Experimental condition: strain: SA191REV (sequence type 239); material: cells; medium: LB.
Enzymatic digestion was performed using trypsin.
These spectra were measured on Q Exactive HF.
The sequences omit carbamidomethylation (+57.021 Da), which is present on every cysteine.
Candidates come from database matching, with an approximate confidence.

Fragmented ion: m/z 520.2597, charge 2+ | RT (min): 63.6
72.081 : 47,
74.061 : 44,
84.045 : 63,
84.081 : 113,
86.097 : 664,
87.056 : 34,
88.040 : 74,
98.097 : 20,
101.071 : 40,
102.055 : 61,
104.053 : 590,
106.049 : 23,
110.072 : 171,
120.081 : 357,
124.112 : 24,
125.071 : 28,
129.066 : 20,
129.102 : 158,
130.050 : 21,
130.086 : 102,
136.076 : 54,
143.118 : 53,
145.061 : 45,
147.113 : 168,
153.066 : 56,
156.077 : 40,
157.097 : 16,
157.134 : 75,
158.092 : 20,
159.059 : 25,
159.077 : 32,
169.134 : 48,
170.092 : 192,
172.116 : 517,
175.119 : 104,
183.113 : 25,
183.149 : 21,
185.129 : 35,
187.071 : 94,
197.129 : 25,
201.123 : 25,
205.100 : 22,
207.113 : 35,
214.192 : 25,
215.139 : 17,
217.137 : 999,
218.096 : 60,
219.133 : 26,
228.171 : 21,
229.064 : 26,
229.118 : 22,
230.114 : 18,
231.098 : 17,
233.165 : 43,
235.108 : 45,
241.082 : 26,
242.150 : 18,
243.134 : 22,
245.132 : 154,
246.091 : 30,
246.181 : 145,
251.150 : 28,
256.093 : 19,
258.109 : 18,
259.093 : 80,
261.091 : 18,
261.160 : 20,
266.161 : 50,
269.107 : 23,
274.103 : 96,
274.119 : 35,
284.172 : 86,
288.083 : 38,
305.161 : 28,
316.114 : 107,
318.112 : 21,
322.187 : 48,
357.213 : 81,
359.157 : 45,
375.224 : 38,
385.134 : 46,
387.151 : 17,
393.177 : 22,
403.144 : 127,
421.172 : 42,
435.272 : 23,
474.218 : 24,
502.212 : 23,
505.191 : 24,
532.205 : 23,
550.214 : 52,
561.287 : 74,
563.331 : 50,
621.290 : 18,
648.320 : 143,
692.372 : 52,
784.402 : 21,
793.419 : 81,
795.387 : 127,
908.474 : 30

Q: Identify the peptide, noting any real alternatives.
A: MLFSGEEVK
Reliability: 99%

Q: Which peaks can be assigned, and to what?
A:
217.137: a2
86.097: immonium L/I
104.053: immonium M
120.081: immonium F
147.113: y1
129.102: y1-H2O
245.132: b2
246.181: y2
648.320: y6
795.387: y7
403.144: int SGEE
84.081: immonium K-NH3
316.114: int GEE
130.086: y1-NH3
274.103: int SGE
187.071: int GE
357.213: y3-H2O
259.093: int EE
561.287: y5
84.045: immonium E-H2O
102.055: immonium E
72.081: immonium V
145.061: int SG
235.108: int FS
233.165: int LF-CO
421.172: int FSGE
375.224: y3
207.113: int FS-CO
159.077: int GE-CO
908.474: y8
241.082: int EE-H2O
201.123: int EV-CO
229.118: int EV
228.171: y2-H2O
261.160: int LF
256.093: int SGE-H2O
231.098: int EE-CO